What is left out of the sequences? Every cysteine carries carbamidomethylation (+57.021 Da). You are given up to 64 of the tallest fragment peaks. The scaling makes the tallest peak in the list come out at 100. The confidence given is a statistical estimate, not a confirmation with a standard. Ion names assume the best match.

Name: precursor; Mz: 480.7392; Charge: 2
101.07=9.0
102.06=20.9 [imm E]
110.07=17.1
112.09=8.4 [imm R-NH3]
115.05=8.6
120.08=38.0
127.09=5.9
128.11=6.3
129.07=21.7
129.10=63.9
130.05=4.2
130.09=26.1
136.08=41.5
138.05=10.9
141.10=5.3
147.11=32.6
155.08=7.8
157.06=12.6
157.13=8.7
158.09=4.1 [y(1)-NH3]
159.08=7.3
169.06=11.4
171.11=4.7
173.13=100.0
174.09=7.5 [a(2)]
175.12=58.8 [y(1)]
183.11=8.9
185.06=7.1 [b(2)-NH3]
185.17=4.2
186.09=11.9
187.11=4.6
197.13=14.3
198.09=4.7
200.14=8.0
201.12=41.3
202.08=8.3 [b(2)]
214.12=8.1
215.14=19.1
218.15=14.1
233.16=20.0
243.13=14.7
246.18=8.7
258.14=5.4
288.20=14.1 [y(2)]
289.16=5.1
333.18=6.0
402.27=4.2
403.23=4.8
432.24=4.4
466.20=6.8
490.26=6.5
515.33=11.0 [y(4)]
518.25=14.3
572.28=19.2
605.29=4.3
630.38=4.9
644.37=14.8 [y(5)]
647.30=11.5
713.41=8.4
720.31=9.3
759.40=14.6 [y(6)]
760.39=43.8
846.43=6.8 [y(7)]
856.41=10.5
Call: NSDENILR, high
Modifications: none
Chemical formula: C38H65N13O16
Calculated mass: 959.4672 Da
Precursor mass error: -3.5 ppm
Explained intensity: 18%
Cleavages seen: 6 of 7
Protein match: Probable S-adenosylmethionine-dependent methyltransferase At5g37990 (At5g37990, Q9FKC8)
Neutral mass: 959.464 Da

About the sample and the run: The sample was obtained from Arabidopsis thaliana. Experimental condition: material: aerial tissues of seedlings; time: 2 weeks old; extract: anti-GFP co-immunoprecipitation after formaldehyde crosslinking. The peptides come from proteins digested with trypsin. The peptides were measured on Q Exactive. Where isotope peaks gave a fragment's charge, it was converted to its singly charged m/z.